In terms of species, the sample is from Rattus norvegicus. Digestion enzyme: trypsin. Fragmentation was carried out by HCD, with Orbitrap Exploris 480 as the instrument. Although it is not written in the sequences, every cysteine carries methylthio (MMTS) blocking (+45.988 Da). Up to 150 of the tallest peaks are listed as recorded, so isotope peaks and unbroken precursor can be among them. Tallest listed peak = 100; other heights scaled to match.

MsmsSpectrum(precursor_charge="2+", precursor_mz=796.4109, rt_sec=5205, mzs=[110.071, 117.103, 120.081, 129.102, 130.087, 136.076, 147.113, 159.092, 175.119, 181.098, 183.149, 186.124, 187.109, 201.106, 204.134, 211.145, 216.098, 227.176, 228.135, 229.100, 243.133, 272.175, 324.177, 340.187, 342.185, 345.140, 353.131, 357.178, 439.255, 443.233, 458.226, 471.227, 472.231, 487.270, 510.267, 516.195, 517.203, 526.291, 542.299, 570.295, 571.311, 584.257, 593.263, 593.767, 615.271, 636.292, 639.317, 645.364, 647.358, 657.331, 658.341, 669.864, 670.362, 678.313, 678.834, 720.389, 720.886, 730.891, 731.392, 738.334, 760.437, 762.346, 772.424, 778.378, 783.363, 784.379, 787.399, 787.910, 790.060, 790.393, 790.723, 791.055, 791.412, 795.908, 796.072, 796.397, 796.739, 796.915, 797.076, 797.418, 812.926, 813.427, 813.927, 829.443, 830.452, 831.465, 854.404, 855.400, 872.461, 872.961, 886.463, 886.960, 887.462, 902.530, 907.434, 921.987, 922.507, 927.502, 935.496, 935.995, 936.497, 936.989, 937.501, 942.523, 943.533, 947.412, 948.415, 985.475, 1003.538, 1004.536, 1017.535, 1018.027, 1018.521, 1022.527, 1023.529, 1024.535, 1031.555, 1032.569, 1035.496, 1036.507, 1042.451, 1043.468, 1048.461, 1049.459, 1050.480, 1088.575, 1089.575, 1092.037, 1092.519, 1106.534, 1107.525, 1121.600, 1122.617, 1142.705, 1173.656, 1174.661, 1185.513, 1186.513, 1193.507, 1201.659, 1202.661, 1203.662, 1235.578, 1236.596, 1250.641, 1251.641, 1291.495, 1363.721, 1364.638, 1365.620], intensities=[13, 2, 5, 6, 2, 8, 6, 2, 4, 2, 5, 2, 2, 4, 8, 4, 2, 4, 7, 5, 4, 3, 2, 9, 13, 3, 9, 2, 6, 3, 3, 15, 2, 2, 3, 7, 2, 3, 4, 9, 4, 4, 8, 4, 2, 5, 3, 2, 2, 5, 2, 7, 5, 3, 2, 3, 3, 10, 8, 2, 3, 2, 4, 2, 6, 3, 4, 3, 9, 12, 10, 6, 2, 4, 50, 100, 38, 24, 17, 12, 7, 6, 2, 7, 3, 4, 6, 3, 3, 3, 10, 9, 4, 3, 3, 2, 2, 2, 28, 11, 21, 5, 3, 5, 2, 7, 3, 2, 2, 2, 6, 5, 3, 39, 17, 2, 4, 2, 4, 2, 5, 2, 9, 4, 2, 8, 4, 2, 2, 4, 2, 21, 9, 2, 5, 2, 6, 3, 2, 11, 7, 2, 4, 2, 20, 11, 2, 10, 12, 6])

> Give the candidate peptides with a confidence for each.
MPIEVSPSQLSTFR
Estimated probability: 0.99

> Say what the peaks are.
120.081 is immonium F, 175.119 is y1, 201.106 is a2, 229.100 is b2, 324.177 is b3-H2O, 340.187 is internal-PIE, 342.185 is b3, 439.255 is internal-PIEV, 443.233 is a4, 471.227 is b4, 472.231 is b4 isotope, 510.267 is y4, 526.291 is internal-PIEVS, 542.299 is a5, 570.295 is b5, 639.317 is b6-H2O, 657.331 is b6, 730.891 is y13(2+), 731.392 is y13(2+) isotope, 787.399 is precursor-H2O(2+), 935.496 is y8, 936.497 is y8 isotope, 937.501 is y8 2nd isotope, 1022.527 is y9, 1023.529 is y9 isotope, 1024.535 is y9 2nd isotope, 1121.600 is y10, 1250.641 is y11, 1251.641 is y11 isotope, 1363.721 is y12

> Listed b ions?
b2, b3, b4, b5 and b6.

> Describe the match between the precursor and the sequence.
The calculated m/z is 796.4111, so the error is -0.2 ppm.